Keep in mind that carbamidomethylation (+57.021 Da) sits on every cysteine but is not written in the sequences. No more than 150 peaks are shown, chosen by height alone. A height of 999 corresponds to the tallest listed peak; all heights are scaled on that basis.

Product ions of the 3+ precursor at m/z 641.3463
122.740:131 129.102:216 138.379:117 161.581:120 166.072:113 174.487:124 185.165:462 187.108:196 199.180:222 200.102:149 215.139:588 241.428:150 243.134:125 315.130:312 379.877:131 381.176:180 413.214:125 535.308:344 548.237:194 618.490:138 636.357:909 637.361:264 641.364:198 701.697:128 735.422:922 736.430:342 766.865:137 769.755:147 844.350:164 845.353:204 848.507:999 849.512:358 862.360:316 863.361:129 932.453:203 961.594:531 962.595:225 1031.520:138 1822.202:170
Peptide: ELSSMAQDVIIVTSSLTK, probability 90%
Modified residues: none | Molecular formula: C82H144N20O30S | Share of listed intensity explained: 67% | Taxon: Trichoplusia ni | Measured neutral mass: 1921.017 Da
Identified fragments: y5 at 535.308, y6 at 636.357, y7 at 735.422, y8 at 848.507, y9 at 961.594, b2 at 243.134, b5 at 548.237, b8 at 862.360, y1-H2O at 129.102, b8-H2O at 844.350, a2 at 215.139, int. AQ at 200.102, int. AQD at 315.130, y6 13C at 637.361, y7 13C at 736.430, y8 13C at 849.512, b8 13C at 863.361, y9 13C at 962.595

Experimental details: The sample was obtained from Trichoplusia ni. Recorded for this sample: strain: High Five cells; material: purified recombinant human UBR4/KCMF1/CALM1 complex with copurified insect proteins; extract: HisTrap affinity and size-exclusion purification. Digestion enzyme: trypsin. Data were collected with HCD fragmentation on Orbitrap Exploris 480.